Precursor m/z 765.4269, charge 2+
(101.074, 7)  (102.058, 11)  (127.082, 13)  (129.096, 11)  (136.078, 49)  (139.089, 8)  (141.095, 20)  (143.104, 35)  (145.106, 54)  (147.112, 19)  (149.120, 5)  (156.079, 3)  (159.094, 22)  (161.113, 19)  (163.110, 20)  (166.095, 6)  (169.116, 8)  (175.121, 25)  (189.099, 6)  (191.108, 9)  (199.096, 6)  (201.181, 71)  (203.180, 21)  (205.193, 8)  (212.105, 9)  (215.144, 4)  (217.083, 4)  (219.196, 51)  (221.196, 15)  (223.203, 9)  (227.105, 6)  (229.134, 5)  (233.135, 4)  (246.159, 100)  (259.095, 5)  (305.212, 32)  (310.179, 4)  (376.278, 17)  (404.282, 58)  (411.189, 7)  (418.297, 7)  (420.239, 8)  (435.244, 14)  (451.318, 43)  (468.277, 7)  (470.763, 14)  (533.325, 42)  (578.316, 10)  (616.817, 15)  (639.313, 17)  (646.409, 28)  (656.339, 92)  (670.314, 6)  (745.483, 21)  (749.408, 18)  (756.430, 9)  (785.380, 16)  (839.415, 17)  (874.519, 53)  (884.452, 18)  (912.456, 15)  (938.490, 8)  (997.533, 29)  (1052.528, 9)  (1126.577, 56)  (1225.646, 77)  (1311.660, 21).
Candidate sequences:
  (itraq8)-VELVEPPTDAR (99%)
PTMs: an iTRAQ 8-plex tag on the N-terminus | Mass error: -0.7 ppm | Explained intensity: 41% | Backbone bonds with an ion: 7 of 10 | Observed mass: 1528.839 Da | Order taken from the database: P6-D9
What each peak is: {"246.159": "y2+", "656.339": "y6+", "404.282": "b1+", "1126.577": "y10+", "874.519": "b5+", "533.325": "b2+", "305.212": "cleaved tag", "997.533": "y9+", "646.409": "b3+", "175.121": "y1+", "745.483": "b4+", "884.452": "y8+", "639.313": "y6-NH3+", "785.380": "y7+", "756.430": "prec-H2O++", "411.189": "int. PPTD"}

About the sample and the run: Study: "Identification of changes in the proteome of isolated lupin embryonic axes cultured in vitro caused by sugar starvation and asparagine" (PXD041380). Species in the dataset: Lupinus albus and Lupinus mutabilis. Sample details: material: embryonic axes; time: 96 h in vitro culture; medium: Heller medium. Proteolysis was carried out with trypsin. The instrument in this experiment was Q Exactive.